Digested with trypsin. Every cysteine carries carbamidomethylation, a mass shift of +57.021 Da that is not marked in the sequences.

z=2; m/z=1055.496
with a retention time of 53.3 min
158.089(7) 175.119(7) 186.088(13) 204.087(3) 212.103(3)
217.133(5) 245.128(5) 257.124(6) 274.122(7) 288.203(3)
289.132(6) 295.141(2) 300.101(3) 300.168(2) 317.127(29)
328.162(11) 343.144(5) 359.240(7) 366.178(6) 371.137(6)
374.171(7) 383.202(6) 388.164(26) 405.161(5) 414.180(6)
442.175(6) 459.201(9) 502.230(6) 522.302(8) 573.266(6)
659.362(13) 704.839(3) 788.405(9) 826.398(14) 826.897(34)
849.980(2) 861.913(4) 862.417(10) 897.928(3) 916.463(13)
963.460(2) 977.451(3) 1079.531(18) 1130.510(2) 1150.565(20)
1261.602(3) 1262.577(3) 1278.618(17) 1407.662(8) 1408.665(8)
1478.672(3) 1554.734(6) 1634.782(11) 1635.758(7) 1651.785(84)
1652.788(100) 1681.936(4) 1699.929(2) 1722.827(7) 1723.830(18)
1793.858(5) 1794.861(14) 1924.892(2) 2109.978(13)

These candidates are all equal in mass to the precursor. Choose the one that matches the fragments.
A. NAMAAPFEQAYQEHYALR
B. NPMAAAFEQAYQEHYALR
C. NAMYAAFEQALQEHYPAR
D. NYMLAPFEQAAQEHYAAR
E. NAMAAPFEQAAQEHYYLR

A, i.e. NAMAAPFEQAYQEHYALR. Matched b and y ions stand at 22 for A, 15 for B, 5 for C, 1 for D and 17 for E.

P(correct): 99%
Fragment matches: 175.119 -> y1, 186.088 -> b2, 217.133 -> int PF-CO, 245.128 -> int PF, 274.122 -> int AMA, 288.203 -> y2, 289.132 -> a3, 300.101 -> b3-NH3, 317.127 -> b3, 359.240 -> y3, 371.137 -> b4-NH3, 374.171 -> int PFE, 388.164 -> b4, 442.175 -> b5-NH3, 459.201 -> b5, 502.230 -> int PFEQ, 522.302 -> y4, 573.266 -> int PFEQA, 659.362 -> y5, 788.405 -> y6, 826.398 -> y13++, 861.913 -> y14++, 916.463 -> y7, 1079.531 -> y8, 1150.565 -> y9, 1261.602 -> y10-NH3, 1278.618 -> y10, 1407.662 -> y11, 1408.665 -> y11 iso1, 1554.734 -> y12, 1651.785 -> y13, 1652.788 -> y13 iso1, 1722.827 -> y14, 1793.858 -> y15, 1924.892 -> y16, 2109.978 -> parent